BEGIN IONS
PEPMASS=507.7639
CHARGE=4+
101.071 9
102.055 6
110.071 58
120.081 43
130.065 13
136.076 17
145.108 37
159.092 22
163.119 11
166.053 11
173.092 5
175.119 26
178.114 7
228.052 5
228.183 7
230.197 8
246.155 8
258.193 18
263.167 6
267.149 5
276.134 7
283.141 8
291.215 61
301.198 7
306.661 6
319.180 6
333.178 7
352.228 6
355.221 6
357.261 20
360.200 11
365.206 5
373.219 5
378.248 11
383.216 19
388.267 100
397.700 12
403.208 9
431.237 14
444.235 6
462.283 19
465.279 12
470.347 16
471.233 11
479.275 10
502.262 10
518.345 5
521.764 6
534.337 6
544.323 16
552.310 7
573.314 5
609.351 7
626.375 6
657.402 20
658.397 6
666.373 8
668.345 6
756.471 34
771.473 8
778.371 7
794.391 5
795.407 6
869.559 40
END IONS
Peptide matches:
- (+144.10)-THPGQEFFQWTHPK(+144.10) (0.99)
Modified residues: an iTRAQ 4-plex tag on the N-terminus and an iTRAQ 4-plex tag on K14 | Molecular formula: C90[13C]6H134N24[15N]2O23 | Error: +0.4 ppm | Matched intensity: 48% | Cleavages seen: 9 of 13 | Protein match: Testis-expressed protein 26 (Tex26, Q0VB26) | Taxon: Mus musculus | Precursor neutral mass: 2027.026 Da
Ions assigned: y1 (291.215), y2 (388.267), y3++ (263.167), y4 (626.375), b1 (246.155), b2 (383.216), b5++ (333.178), b6 (794.391), b6++ (397.700), b7++ (471.233), y4-NH3 (609.351), b2-H2O (365.206), a2 (355.221), internal-FQ (276.134), internal-PGQ (283.141), imm Q (101.071), imm E (102.055), imm H (110.071), imm F (120.081), imm W (159.092), whole tag (145.108)

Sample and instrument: The sample comes from Mus musculus. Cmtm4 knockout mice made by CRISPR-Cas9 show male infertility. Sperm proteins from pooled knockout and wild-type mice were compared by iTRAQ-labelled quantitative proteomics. The sample: material: sperm; itraq mix: Cmtm4 knockout and wild type. Proteolysis: trypsin. The measurements were made on Q Exactive.